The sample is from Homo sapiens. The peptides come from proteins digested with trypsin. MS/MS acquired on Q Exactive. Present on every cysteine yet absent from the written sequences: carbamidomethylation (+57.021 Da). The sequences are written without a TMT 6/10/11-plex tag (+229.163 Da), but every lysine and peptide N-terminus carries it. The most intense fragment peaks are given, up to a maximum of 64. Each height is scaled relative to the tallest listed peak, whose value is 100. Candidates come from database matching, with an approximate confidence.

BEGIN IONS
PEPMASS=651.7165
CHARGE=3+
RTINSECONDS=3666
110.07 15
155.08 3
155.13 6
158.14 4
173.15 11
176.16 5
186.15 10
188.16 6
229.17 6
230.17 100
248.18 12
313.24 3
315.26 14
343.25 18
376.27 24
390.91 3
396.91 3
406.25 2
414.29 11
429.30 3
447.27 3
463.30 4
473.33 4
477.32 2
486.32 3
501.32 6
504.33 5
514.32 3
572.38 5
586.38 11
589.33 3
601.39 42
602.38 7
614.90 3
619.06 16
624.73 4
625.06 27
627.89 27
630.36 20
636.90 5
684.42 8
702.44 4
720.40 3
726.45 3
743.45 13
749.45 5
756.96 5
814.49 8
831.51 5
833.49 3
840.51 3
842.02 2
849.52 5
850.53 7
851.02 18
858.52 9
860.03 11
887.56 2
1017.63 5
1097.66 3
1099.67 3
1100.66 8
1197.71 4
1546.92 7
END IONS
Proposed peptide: LASELAKT(ph)PQK
Confidence: 0.99
Not ruled out: nothing close
Elemental formula: C76[13C]12H153N17[15N]3O26P; Theoretical neutral mass: 1952.1316 Da; Precursor error: -2.0 ppm; Explained intensity: 55%; Bond coverage: 10 of 10; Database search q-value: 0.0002; Protein match: Origin recognition complex subunit 2 (ORC2, Q13416); Location: 109-119; Precursor neutral mass: 1952.128 Da; Order not fixed by the main ion series: none
Fragment matches:
230.17 cleaved tag
315.26 a1
343.25 b1
376.27 y1
414.29 b2
473.33 a3
486.32 y2-H2O
501.32 b3
504.33 y2
586.38 b7^2
601.39 y3
619.06 parent-H3PO4^3
627.89 b8-H3PO4^2
630.36 b4
684.42 y4-H3PO4
743.45 b5
756.96 y10-H3PO4^2
814.49 b6